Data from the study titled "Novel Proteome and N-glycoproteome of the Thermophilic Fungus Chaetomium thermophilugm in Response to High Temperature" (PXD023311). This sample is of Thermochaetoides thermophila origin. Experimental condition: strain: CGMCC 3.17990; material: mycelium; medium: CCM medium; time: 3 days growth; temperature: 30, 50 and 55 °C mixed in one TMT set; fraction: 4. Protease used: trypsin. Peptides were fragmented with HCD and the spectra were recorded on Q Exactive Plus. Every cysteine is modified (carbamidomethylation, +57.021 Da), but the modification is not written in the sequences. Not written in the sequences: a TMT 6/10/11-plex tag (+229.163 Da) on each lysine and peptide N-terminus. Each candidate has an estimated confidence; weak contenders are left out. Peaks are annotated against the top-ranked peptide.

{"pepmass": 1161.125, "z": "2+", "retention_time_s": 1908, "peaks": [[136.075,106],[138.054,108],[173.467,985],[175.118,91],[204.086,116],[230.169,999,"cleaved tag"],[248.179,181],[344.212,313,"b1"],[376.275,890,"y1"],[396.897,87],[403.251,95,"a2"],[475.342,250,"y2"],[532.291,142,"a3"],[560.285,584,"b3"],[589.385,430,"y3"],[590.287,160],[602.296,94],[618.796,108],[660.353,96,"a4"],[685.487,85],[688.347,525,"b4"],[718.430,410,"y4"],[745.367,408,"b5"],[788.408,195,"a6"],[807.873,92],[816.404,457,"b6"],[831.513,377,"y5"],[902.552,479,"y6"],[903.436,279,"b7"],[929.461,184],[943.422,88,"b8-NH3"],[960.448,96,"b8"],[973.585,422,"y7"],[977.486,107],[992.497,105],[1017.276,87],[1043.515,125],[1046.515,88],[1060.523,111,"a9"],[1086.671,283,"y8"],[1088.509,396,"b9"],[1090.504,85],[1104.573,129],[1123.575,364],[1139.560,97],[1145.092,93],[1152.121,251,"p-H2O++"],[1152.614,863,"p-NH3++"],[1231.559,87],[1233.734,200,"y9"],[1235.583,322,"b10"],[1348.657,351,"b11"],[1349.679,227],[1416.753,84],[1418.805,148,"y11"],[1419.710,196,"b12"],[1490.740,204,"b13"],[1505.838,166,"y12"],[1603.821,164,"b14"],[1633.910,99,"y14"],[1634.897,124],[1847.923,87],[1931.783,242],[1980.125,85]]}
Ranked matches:
  NSEQGASGQFLAALENVK [99%]
Theoretical neutral mass: 2320.2429 Da; Share of listed intensity explained: 71%; Bonds covered: 16 of 17; Protein match: chitin synthase (CTHT_0030070, G0S3N9); Protein positions: 646-663; Species: Chaetomium thermophilum